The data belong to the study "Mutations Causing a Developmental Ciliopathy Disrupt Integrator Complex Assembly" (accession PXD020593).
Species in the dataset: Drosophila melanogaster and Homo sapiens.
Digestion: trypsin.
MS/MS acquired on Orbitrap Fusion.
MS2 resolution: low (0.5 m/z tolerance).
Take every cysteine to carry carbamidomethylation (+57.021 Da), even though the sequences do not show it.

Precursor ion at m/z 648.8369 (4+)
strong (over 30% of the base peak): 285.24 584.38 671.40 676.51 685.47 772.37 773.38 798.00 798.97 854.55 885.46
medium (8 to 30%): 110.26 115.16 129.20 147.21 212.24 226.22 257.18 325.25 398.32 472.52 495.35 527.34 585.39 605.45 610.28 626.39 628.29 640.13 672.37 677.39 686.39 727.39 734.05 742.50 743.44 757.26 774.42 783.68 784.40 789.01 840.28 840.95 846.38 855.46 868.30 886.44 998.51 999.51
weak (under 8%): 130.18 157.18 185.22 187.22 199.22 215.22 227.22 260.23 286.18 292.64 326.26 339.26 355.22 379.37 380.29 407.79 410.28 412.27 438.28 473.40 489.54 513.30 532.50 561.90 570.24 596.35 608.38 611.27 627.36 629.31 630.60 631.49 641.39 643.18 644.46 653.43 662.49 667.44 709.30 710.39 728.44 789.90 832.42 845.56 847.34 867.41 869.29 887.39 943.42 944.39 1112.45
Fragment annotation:
147.21	y1
257.18	a2
260.23	y2
285.24	b2
292.64	y5++
380.29	b3-H2O
527.34	b4
584.38	y5
585.39	y5 M+1
605.45	b11++
610.28	b5-H2O
611.27	b5-H2O M+1
628.29	b5
629.31	b5 M+1
653.43	y6-H2O
671.40	y6
672.37	y6 M+1
676.51	b12-H2O++
685.47	b12++
727.39	b6
728.44	b6 M+1
734.05	b13++
772.37	y7
773.38	y7 M+1
789.01	b14-H2O++
798.00	b14++
854.55	b15++
885.46	y8
886.44	y8 M+1
998.51	y9
999.51	y9 M+1
Best match: HFIETVSNGHSCPQLLTSPNLIK (prob. 99%)
Modified residues: only the fixed ones
Molecular formula: C114H182N32O35S
Monoisotopic mass: 2591.3166 Da
Error: +0.7 ppm
Cleavages seen: 14 of 22
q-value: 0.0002
Source protein: Integrator complex subunit 5 (omd, Q9VFS6)
Residues: 12-34
Protein's organism: Drosophila melanogaster